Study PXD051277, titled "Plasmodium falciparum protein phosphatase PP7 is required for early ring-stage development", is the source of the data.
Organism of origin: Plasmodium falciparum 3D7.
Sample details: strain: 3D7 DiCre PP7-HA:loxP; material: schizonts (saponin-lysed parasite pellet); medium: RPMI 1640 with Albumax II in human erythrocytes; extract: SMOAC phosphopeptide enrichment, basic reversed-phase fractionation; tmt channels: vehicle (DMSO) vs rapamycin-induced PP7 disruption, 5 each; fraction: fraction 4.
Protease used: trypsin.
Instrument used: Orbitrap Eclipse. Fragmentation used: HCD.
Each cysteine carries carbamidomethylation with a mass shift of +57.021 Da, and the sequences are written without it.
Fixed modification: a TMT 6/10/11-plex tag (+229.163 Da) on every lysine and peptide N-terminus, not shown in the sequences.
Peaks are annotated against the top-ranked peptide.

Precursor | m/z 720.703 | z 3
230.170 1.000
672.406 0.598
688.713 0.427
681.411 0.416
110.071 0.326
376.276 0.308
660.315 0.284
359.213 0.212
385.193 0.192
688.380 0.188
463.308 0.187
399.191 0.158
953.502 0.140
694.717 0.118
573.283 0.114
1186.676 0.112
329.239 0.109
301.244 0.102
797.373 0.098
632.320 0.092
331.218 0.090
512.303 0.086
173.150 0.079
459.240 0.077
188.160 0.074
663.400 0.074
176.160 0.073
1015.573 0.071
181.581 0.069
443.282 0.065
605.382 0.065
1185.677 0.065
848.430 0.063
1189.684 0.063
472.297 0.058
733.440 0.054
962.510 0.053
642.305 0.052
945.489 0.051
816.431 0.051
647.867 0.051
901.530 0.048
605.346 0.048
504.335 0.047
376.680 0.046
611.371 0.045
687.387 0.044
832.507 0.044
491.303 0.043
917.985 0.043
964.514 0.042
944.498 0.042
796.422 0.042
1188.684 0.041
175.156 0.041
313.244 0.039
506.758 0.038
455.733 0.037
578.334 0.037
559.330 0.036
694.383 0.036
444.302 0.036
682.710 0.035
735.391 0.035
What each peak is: 376.276 y1 +K, 491.303 y2 +D, 605.346 y3 +N, 848.430 y5 +NE, 459.240 b2 +ND, 573.283 b3 +N, 660.315 b4 +S, 797.373 b5 +H, 399.191 b5(2+), 455.733 b6(2+) +I, 642.305 b4-H2O, 632.320 a4, 110.071 immonium H, 230.170 tag ion
Sequence: NDNSHITSTLNENDK
Estimated confidence: confident
Modifications: only the fixed ones
Molecular formula: C83[13C]8H148N24[15N]2O34
Calculated monoisotopic mass: 2159.0860 Da
Backbone bonds with an ion: 9 of 14
Protein match: P-type Ca(2+) transporter (PF3D7_0106300, Q76NN8)
Location: 594-608
Organism: Plasmodium falciparum
Observed mass: 2159.087 Da
Residues the ladder does not order: N1-D2, T7-L10, N11-E12